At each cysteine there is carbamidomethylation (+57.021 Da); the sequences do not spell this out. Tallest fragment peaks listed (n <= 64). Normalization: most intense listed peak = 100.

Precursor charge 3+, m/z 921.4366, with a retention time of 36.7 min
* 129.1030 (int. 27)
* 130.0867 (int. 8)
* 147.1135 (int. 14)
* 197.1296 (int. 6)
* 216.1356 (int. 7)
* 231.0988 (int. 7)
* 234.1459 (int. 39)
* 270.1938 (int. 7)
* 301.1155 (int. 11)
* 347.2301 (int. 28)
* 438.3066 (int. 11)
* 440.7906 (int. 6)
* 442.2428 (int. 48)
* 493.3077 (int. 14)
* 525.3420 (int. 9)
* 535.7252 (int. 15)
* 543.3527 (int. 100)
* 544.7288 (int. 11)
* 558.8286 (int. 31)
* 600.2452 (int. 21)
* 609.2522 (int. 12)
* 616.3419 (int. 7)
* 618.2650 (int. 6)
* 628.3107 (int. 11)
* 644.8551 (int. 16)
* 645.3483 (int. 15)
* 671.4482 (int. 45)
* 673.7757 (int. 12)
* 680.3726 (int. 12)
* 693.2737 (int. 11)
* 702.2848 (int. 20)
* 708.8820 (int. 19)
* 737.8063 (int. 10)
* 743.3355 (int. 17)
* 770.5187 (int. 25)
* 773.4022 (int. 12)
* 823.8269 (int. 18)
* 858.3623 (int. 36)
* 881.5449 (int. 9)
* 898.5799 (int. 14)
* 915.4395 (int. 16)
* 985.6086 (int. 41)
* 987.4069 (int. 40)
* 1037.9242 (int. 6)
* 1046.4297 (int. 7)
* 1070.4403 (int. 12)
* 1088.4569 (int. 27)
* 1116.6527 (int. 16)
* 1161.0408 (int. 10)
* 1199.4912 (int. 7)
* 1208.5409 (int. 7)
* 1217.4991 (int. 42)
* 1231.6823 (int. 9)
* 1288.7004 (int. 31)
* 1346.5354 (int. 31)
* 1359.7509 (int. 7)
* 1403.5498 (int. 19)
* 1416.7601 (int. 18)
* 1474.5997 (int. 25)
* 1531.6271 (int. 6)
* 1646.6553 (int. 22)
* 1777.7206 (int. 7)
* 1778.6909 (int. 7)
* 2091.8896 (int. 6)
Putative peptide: RIGDGEDDETEEGAGDMSQVKPVLSK
Confidence in the match: secure
Chemical formula: C112H184N32O47S
Precursor error: +6.1 ppm
Share of listed intensity explained: 94%
Bonds covered: 21 of 25
Neutral mass: 2761.288 Da
Residues the ladder does not order: R1-I2, G3-D4, G5-E6, P22-V23
Marked peaks: 129.1030 [y1-H2O], 130.0867 [y1-NH3], 147.1135 [y1], 197.1296 [int. PV], 216.1356 [y2-H2O], 231.0988 [int. ET], 234.1459 [y2], 270.1938 [b2], 301.1155 [int. GAGD], 347.2301 [y3], 438.3066 [int. KPVL], 440.7906 [y8-H2O^2], 442.2428 [b4], 493.3077 [y9^2], 525.3420 [y5-H2O], 535.7252 [b10-H2O^2], 543.3527 [y5], 544.7288 [b10^2], 558.8286 [y10^2], 600.2452 [b11-H2O^2], 609.2522 [b11^2], 616.3419 [y11^2], 628.3107 [b6], 644.8551 [y12^2], 671.4482 [y6], 673.7757 [b12^2], 680.3726 [y13^2], 693.2737 [b13-H2O^2], 702.2848 [b13^2], 708.8820 [y14^2], 737.8063 [b14^2], 743.3355 [b7], 770.5187 [y7], 773.4022 [y15^2], 823.8269 [b16^2], 858.3623 [b8], 881.5449 [y8-NH3], 898.5799 [y8], 915.4395 [precursor-H2O^3], 985.6086 [y9], 987.4069 [b9], 1037.9242 [b20-NH3^2], 1046.4297 [b20^2], 1070.4403 [b10-H2O], 1088.4569 [b10], 1116.6527 [y10], 1161.0408 [y22^2], 1199.4912 [b11-H2O], 1208.5409 [b23^2], 1217.4991 [b11], 1231.6823 [y11], 1288.7004 [y12], 1346.5354 [b12], 1416.7601 [y14], 1474.5997 [b14], 1531.6271 [b15], 1646.6553 [b16]

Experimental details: Sample source (organism): Homo sapiens. Tandem mass spectra were obtained by HCD.